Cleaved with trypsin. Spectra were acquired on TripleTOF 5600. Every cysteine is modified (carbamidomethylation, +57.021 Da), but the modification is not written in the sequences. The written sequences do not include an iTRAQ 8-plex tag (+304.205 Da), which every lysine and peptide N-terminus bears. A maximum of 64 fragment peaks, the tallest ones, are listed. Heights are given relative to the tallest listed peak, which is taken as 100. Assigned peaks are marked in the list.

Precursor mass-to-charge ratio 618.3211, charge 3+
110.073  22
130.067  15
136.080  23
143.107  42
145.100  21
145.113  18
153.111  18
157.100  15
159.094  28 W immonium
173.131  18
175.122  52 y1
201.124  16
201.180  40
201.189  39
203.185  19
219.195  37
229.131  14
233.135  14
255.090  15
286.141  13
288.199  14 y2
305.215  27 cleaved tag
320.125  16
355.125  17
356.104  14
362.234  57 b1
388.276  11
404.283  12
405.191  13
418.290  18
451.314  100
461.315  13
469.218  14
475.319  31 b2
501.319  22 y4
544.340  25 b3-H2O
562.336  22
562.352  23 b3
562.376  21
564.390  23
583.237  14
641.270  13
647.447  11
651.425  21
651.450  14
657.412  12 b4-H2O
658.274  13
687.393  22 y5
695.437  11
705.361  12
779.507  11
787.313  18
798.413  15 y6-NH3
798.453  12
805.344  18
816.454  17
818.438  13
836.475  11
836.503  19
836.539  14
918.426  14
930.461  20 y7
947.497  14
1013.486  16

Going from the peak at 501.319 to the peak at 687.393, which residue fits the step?
The separation is 186.074, consistent with tryptophan (W) at residue mass 186.079.

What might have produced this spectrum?
GISLTM(ox)DQWNVLR
Est. probability: 0.99
Lower-ranked matches: none found

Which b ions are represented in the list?
b1, b2 and b3.

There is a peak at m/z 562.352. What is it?
m/z 562.352 is b3: the first 3 residues (GIS), charge 1+.

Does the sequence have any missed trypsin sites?
No, none.